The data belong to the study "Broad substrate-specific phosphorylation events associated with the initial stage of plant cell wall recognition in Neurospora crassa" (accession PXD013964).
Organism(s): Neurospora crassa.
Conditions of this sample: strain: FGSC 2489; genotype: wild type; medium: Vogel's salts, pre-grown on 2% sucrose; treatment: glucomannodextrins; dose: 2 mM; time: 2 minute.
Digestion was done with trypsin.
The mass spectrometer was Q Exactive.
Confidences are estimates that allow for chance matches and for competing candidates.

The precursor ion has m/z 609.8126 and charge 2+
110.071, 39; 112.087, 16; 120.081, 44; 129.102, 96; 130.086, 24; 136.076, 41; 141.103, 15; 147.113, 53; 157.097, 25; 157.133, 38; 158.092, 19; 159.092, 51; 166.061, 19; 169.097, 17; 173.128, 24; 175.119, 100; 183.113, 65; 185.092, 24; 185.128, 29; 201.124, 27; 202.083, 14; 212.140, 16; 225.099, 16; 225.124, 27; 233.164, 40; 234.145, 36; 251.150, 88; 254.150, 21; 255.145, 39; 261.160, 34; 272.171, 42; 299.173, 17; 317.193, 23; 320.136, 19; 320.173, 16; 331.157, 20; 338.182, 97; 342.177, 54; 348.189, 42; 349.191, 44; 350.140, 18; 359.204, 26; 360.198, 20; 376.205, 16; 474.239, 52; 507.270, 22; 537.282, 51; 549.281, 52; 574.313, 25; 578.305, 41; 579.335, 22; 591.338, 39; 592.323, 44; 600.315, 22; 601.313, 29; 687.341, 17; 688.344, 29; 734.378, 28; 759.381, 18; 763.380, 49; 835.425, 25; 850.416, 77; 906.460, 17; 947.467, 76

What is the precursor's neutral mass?
1217.611 Da, found by subtracting 1.00728 from the m/z and multiplying the difference by 2.

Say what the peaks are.
* 175.119 = y1
* 360.198 = y3
* 507.270 = y4
* 578.305 = y5
* 763.380 = y7
* 850.416 = y8
* 947.467 = y9
* 474.239 = y9²⁺
* 201.124 = b2
* 158.092 = y1-NH3
* 183.113 = b2-H2O
* 254.150 = b3-H2O
* 173.128 = a2
* 601.313 = p-NH3²⁺
* 112.087 = immonium R-NH3
* 120.081 = immonium F

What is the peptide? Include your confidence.
LSAPSGQAFANR (99%)

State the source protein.
CBM21 domain-containing protein (NCU08779, U9W3Q8), residues 544 to 555.

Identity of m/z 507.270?
m/z 507.270 represents y4, namely the last 4 residues (FANR), charge 1+.

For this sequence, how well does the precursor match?
Calc. m/z 609.8149, error -3.8 ppm.